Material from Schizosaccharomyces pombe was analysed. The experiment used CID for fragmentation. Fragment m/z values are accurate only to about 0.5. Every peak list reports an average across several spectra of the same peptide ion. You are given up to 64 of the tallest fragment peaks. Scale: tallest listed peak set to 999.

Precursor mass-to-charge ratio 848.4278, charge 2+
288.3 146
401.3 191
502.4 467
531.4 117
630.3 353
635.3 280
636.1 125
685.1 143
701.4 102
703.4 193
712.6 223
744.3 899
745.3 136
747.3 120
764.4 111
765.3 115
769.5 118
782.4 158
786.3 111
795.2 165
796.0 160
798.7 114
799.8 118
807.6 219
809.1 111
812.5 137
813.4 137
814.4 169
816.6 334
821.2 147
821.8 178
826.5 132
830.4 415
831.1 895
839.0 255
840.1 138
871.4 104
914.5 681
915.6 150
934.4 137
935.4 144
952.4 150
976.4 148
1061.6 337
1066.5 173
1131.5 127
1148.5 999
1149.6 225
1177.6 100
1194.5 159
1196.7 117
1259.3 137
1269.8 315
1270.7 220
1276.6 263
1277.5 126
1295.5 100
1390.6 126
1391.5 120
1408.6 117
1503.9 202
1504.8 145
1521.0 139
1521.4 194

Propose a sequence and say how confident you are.
ASNFQSM[Oxidation]GLNQTLLR
Reliability: very high

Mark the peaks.
ion	m/z
y2 +LR	288.3
y3 +L	401.3
y4 +T	502.4
y5 +Q	630.3
y6 +N	744.3
y8 +GL	914.5
y9 +M[Oxidation]	1061.6
y10 +S	1148.5
y11 +Q	1276.6
y12^2 +F	712.6
y13^2 +N	769.5
b6	635.3
b7 +M[Oxidation]	782.4
b9 +GL	952.4
b10 +N	1066.5
b11 +Q	1194.5
b12 +T	1295.5
b13 +L	1408.6
y10-17	1131.5
b7-18	764.4
b7-17	765.3
b8-18	821.2
b9-18	934.4
b9-17	935.4
b13-18	1390.6
y9^2 or b5-17	531.4
y6+i	745.3
y8+i	915.6
y10+i	1149.6
b13-18+i	1391.5

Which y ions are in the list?
y2, y3, y4, y5, y6, y8, y9, y10, y11, y12 and y13.

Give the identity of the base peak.
m/z: 1148.5 | Ion: y10 | Description: the last 10 residues (SMGLNQTLLR), charge 1+

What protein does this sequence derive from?
ATP-dependent RNA helicase dbp10 (dbp10, Q09719), residues 68 to 82.